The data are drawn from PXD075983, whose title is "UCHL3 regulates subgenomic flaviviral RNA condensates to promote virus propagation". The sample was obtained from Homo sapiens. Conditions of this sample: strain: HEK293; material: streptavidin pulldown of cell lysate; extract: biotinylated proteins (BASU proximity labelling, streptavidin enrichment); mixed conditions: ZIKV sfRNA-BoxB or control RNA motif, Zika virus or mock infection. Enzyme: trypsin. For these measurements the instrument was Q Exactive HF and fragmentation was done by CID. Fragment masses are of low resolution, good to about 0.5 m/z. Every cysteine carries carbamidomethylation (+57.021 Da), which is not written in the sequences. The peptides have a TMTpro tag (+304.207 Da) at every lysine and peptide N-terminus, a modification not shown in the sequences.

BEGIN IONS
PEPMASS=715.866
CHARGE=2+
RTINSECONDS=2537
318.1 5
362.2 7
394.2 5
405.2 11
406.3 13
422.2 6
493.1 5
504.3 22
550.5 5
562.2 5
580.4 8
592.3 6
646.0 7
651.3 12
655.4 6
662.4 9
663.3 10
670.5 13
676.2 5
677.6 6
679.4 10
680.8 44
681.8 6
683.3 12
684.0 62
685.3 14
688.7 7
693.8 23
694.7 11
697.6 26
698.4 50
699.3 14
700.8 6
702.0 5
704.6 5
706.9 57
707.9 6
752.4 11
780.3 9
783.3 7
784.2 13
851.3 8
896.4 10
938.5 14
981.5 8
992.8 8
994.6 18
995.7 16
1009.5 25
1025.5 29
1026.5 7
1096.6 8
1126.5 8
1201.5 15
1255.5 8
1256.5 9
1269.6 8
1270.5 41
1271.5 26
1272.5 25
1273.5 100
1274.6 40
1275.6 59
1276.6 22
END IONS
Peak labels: y3 422.2, y5 592.3, y6 679.4, y7 780.3, y8 851.3, y9 938.5, y10 1025.5, b1 406.3, b2 493.1, b3 580.4, b4 651.3, b5 752.4, b7 896.4, b8 1009.5, b9 1096.6, b10 1256.5, y2-NH3 318.1, y3-NH3 405.2, b3-H2O 562.2, a8 981.5, prec-H2O²⁺ 706.9, y10+i 1026.5
Likeliest peptide: TSSATSGLSCR [0.99]
Modifications: only the fixed ones
Chemical formula: C50[13C]7H100N16[15N]2O22S
Monoisotopic mass: 1429.7156 Da
Cleavages seen: 10 of 10
From protein: Cilia- and flagella-associated protein 97 (CFAP97, Q9P2B7)
Protein positions: 495-505
Precursor neutral mass: 1429.717 Da